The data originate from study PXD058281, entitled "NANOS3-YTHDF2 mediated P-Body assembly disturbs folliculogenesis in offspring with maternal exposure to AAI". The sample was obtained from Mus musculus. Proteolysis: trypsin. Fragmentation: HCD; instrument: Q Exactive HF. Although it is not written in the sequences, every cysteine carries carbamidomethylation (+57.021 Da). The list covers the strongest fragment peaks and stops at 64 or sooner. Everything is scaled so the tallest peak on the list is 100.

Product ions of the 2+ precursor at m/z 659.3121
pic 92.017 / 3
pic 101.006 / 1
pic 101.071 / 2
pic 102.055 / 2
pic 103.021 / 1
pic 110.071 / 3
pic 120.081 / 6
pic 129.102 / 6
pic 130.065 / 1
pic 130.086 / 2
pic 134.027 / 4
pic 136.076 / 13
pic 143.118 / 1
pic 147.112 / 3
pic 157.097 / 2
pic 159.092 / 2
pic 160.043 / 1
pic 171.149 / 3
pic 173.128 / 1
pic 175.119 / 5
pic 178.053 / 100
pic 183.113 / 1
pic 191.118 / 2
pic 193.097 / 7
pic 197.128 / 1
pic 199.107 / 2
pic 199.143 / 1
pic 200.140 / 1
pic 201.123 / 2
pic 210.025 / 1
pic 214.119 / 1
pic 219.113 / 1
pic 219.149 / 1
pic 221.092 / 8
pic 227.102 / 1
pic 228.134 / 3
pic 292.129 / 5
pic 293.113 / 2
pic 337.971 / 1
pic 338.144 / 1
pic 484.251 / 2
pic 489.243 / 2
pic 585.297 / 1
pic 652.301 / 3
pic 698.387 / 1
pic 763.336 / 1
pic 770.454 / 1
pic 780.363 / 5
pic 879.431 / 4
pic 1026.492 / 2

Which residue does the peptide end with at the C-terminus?
Arginine [R].

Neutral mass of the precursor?
1316.610 Da, from (m/z − 1.00728) × 2.

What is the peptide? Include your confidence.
{"GYAFVQYANER": "secure"}

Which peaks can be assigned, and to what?
y1 175.119
y4 489.243
y5 652.301
y6 780.363
y7 879.431
y8 1026.492
b2 221.092
b3 292.129
y6-NH3 763.336
a2 193.097
imm. Q 101.071
imm. E 102.055
imm. F 120.081
imm. Y 136.076

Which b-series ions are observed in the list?
b2 and b3.